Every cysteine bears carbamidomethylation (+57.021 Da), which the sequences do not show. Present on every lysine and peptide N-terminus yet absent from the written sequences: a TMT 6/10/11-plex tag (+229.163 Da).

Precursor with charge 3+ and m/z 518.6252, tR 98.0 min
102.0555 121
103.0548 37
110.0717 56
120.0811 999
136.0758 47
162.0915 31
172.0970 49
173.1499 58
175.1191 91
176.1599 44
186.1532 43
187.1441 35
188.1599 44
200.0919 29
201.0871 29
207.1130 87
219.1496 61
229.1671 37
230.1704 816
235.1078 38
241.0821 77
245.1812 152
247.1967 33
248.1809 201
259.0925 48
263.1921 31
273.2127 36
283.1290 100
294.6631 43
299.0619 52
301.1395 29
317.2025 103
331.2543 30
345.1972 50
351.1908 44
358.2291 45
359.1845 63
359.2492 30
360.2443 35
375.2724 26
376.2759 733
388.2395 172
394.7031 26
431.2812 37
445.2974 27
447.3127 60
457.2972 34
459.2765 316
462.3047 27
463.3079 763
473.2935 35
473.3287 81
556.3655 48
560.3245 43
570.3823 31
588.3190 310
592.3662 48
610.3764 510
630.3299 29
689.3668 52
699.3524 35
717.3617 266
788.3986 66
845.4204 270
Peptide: SAAEEAGVFSK (confidence 99%)
Monoisotopic mass: 1552.8503 Da
Precursor error: +2.3 ppm
Cleavages seen: 10 of 10
Observed mass: 1552.854 Da
Cleavage: one end was not made by the enzyme
Residues whose order the peaks leave open: none
Ion assignments: 102.0555: Imm-E; 120.0811: Imm-F; 201.0871: internal-AE; 207.1130: internal-FS-CO; 230.1704: cleaved tag; 235.1078: internal-FS; 241.0821: internal-EE-H2O; 259.0925: internal-EE; 317.2025: b1; 359.2492: y1-NH3; 360.2443: a2; 376.2759: y1; 388.2395: b2; 431.2812: a3; 445.2974: y2-H2O; 459.2765: b3; 463.3079: y2; 560.3245: a4; 588.3190: b4; 592.3662: y3-H2O; 610.3764: y3; 689.3668: a5; 699.3524: b5-H2O; 717.3617: b5; 788.3986: b6; 845.4204: b7

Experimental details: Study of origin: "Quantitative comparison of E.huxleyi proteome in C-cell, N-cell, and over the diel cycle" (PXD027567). Origin (species): Emiliania huxleyi. enzyme=trypsin. Mass spectrometer Q Exactive HF, fragmentation HCD.